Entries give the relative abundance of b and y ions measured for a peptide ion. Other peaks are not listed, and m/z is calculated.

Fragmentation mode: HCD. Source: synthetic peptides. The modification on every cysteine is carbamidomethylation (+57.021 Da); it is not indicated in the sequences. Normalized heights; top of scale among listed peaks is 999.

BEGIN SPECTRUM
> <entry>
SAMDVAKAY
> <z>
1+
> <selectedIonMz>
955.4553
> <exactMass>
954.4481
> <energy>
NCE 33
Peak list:
159.076: 181 (b2)
182.081: 22 (y1)
253.118: 29 (y2)
290.117: 116 (b3)
381.213: 455 (y3)
405.144: 999 (b4)
452.250: 260 (y4)
504.212: 352 (b5)
551.319: 60 (y5)
575.249: 210 (b6)
666.346: 25 (y6)
703.344: 56 (b7)
774.381: 428 (b8)
797.386: 15 (y7)
END SPECTRUM

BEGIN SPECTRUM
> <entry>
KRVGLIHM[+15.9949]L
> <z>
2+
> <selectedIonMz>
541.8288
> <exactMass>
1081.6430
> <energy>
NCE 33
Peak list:
132.102: 21 (y1)
279.137: 292 (y2)
285.203: 52 (b2)
402.764: 999 (b7^2)
416.196: 228 (y3)
441.293: 16 (b4)
476.281: 322 (b8^2)
529.280: 24 (y4)
554.377: 147 (b5)
667.461: 461 (b6)
798.454: 32 (y7)
804.520: 418 (b7)
END SPECTRUM

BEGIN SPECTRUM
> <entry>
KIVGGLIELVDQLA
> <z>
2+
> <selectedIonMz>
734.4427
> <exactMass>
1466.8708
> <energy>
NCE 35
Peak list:
203.139: 378 (y2)
242.186: 47 (b2)
331.198: 38 (y3)
341.255: 136 (b3)
398.276: 26 (b4)
405.758: 214 (b8^2)
446.225: 36 (y4)
455.298: 73 (b5)
462.300: 225 (b9^2)
511.834: 84 (b10^2)
545.293: 13 (y5)
568.382: 264 (b6)
681.466: 391 (b7)
689.919: 14 (b13^2)
810.508: 889 (b8)
923.592: 999 (b9)
1022.661: 462 (b10)
1137.688: 361 (b11)
1265.746: 299 (b12)
END SPECTRUM

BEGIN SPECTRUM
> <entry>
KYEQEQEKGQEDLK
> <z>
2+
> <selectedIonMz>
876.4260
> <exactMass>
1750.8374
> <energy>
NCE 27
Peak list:
147.113: 122 (y1)
260.197: 850 (y2)
375.224: 221 (y3)
421.208: 176 (b3)
678.309: 219 (b5)
689.346: 464 (y6)
730.847: 376 (y12^2)
746.831: 862 (b12^2)
803.373: 633 (b13^2)
812.378: 999 (y13^2)
817.441: 261 (y7)
935.411: 270 (b7)
946.484: 145 (y8)
1063.505: 293 (b8)
1074.543: 213 (y9)
1203.585: 145 (y10)
1331.644: 132 (y11)
1377.628: 253 (b11)
1460.686: 122 (y12)
1492.655: 552 (b12)
END SPECTRUM

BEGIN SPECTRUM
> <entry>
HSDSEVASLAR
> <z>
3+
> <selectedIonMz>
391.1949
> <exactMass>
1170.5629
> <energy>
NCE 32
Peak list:
175.119: 390 (y1)
225.098: 226 (b2)
246.156: 287 (y2)
340.125: 159 (b3)
359.240: 287 (y3)
427.157: 232 (b4)
446.272: 999 (y4)
517.309: 987 (y5)
556.200: 847 (b5)
616.378: 100 (y6)
655.268: 229 (b6)
END SPECTRUM

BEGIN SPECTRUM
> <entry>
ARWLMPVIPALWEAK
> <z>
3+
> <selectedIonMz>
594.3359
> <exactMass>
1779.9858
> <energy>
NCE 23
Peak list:
147.113: 12 (y1)
218.150: 24 (y2)
347.193: 14 (y3)
378.205: 221 (b6^2)
407.727: 902 (y7^2)
427.739: 160 (b7^2)
464.269: 82 (y8^2)
484.281: 269 (b8^2)
527.309: 31 (b4)
532.807: 10 (b9^2)
533.272: 37 (y4)
562.329: 84 (y10^2)
568.326: 11 (b10^2)
624.868: 10 (b11^2)
646.356: 34 (y5)
658.349: 148 (b5)
717.393: 36 (y6)
814.446: 999 (y7)
854.471: 577 (b7)
855.482: 247 (y14^2)
927.530: 86 (y8)
967.555: 362 (b8)
1026.598: 15 (y9)
1123.651: 25 (y10)
END SPECTRUM

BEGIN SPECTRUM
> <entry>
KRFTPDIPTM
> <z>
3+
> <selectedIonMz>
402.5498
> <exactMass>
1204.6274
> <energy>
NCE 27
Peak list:
150.058: 999 (y1)
251.106: 85 (y2)
267.163: 42 (b4^2)
315.690: 44 (b5^2)
373.203: 490 (b6^2)
429.745: 670 (b7^2)
478.272: 128 (b8^2)
528.795: 115 (b9^2)
533.319: 41 (b4)
630.372: 54 (b5)
745.399: 585 (b6)
858.483: 435 (b7)
END SPECTRUM

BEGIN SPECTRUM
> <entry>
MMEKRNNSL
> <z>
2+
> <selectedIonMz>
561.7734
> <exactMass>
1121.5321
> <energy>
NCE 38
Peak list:
132.102: 88 (y1)
263.088: 205 (b2)
496.253: 240 (y8^2)
603.321: 150 (y5)
731.416: 478 (y6)
860.458: 999 (y7)
991.499: 510 (y8)
END SPECTRUM

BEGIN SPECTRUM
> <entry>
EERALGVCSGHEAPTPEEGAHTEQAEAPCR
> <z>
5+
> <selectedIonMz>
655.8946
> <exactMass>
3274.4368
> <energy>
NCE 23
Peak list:
175.119: 28 (y1)
216.605: 63 (y3^2)
252.123: 23 (y4^2)
352.163: 15 (y6^2)
432.202: 241 (y3)
466.214: 19 (b13^3)
503.239: 183 (y4)
531.238: 31 (y9^2)
532.247: 23 (b15^3)
561.246: 368 (y15^3)
598.777: 27 (b11^2)
599.767: 11 (y10^2)
627.279: 11 (y17^3)
632.282: 148 (y5)
650.627: 18 (b18^3)
656.336: 999 (b6)
663.299: 89 (b12^2)
663.796: 109 (y12^2)
698.817: 468 (b13^2)
703.319: 43 (y6)
728.318: 143 (y13^2)
747.344: 22 (b14^2)
755.405: 57 (b7)
772.682: 21 (b22^3)
787.677: 13 (y22^3)
792.839: 80 (y14^2)
797.868: 466 (b15^2)
815.696: 70 (b23^3)
831.378: 23 (y7)
841.020: 13 (y23^3)
841.365: 288 (y15^2)
858.382: 137 (b24^3)
882.061: 162 (b25^3)
910.915: 33 (b17^2)
915.435: 13 (b8)
925.075: 87 (b26^3)
948.755: 24 (b27^3)
975.934: 13 (y18^2)
1061.468: 18 (y9)
1107.995: 11 (b21^2)
END SPECTRUM

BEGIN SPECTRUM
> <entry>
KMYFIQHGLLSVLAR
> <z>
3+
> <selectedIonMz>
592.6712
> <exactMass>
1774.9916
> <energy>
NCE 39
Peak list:
175.119: 561 (y1)
246.156: 77 (y2)
260.143: 45 (b2)
359.240: 102 (y3)
483.298: 291 (y9^2)
503.252: 164 (b8^2)
545.341: 458 (y5)
570.274: 53 (b4)
658.425: 505 (y6)
677.404: 59 (y12^2)
683.359: 96 (b5)
758.935: 53 (y13^2)
771.509: 236 (y7)
811.417: 114 (b6)
828.530: 999 (y8)
965.589: 507 (y9)
1093.648: 267 (y10)
1206.732: 87 (y11)
END SPECTRUM

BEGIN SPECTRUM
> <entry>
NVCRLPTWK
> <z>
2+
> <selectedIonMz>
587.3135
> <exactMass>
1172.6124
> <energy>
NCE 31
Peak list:
147.113: 987 (y1)
214.119: 302 (b2)
333.192: 516 (y2)
530.292: 147 (y8^2)
531.293: 137 (y4)
643.334: 524 (b5)
841.435: 999 (b7)
960.508: 887 (y7)
1027.514: 400 (b8)
END SPECTRUM

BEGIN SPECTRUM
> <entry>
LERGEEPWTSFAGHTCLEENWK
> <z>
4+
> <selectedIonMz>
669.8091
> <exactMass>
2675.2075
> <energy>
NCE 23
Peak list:
147.113: 73 (y1)
243.134: 46 (b2)
357.674: 49 (b6^2)
406.201: 261 (b7^2)
497.894: 34 (y12^3)
499.241: 296 (b8^2)
526.905: 30 (y13^3)
540.245: 29 (y8^2)
549.764: 297 (b9^2)
560.588: 129 (y14^3)
585.299: 71 (b5)
608.774: 29 (y9^2)
637.285: 130 (y10^2)
654.965: 317 (y16^3)
672.804: 193 (y11^2)
714.342: 419 (b6)
746.338: 370 (y12^2)
789.854: 803 (y13^2)
811.394: 109 (b7)
818.404: 28 (y6)
840.378: 999 (y14^2)
933.417: 101 (y15^2)
981.944: 45 (y16^2)
986.455: 26 (b17^2)
997.474: 155 (b8)
END SPECTRUM

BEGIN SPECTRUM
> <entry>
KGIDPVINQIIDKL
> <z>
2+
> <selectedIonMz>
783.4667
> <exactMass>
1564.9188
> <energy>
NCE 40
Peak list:
132.102: 19 (y1)
186.124: 151 (b2)
260.197: 542 (y2)
299.208: 314 (b3)
362.224: 42 (b7^2)
375.224: 342 (y3)
414.235: 999 (b4)
419.245: 68 (b8^2)
422.250: 15 (y7^2)
483.274: 150 (b9^2)
488.308: 127 (y4)
511.287: 68 (b5)
576.853: 16 (y10^2)
601.392: 54 (y5)
610.356: 653 (b6)
723.440: 535 (b7)
729.451: 32 (y6)
837.483: 244 (b8)
843.493: 70 (y7)
956.578: 46 (y8)
965.541: 398 (b9)
1078.625: 145 (b10)
1152.699: 98 (y10)
1191.710: 45 (b11)
1306.737: 28 (b12)
END SPECTRUM